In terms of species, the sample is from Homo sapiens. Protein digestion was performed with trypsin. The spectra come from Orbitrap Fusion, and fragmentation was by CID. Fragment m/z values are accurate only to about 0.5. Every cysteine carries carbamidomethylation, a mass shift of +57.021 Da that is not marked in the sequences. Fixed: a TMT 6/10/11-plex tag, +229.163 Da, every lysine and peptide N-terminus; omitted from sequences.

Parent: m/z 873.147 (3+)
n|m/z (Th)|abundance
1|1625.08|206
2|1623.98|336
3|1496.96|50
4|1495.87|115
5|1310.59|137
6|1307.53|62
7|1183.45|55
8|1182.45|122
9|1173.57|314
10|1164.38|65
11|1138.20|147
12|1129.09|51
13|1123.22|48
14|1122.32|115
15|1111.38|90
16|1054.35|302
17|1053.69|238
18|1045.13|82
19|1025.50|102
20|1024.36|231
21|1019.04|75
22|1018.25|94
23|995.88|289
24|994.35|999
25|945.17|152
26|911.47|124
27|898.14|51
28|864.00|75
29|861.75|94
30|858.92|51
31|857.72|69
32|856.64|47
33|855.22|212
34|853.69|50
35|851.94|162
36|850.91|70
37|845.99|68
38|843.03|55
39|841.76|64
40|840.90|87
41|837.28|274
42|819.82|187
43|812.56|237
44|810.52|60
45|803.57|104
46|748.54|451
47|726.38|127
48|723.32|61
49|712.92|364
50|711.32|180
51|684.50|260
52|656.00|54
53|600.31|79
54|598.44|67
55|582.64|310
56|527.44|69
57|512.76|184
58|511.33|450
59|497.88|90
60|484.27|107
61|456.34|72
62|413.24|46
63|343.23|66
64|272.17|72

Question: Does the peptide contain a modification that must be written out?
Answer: Modifications to report: none.

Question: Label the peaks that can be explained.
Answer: y10 (994.35), b14++ (748.54), y5 (511.33), b13++ (712.92), b15 (1623.98), b23++ (1173.57), b20++ (1054.35), b12++ (684.50), b15++ (812.56), b8 (1024.36), b15 isotope (1625.08), b8++ (512.76), y7 (711.32), b16-H2O++ (851.94), b18-H2O++ (945.17), y24++ or b22++ (1138.20), b11 (1310.59), b5 (726.38), b7 (911.47), b10 (1182.45), b14 (1495.87), y11 (1122.32), b15-H2O++ (803.57), b8 isotope (1025.50), b19++ (1018.25), y10++ (497.88), b9 (1111.38), b20-H2O++ (1045.13), y2 (272.17), b2 (456.34), b3 (527.44), b4 (598.44), y14 (1307.53), y8 (810.52), b10 isotope (1183.45), b14 isotope (1496.96), y18++ (853.69), y11 isotope (1123.22)

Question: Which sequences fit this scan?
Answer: ILAAQGQLSAQGGAQPSVEAPAAPR (prob. 0.99)

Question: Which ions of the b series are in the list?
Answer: b2, b3, b4, b5, b7, b8, b9, b10, b11, b12, b13, b14, b15, b19, b20 and b23.

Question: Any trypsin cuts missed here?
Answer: None present.

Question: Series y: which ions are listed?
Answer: y2, y5, y7, y8, y10, y11, y14 and y18.

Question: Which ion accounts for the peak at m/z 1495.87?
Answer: Identity of m/z 1495.87: b14 - the first 14 residues (ILAAQGQLSAQGGA), charge 1+.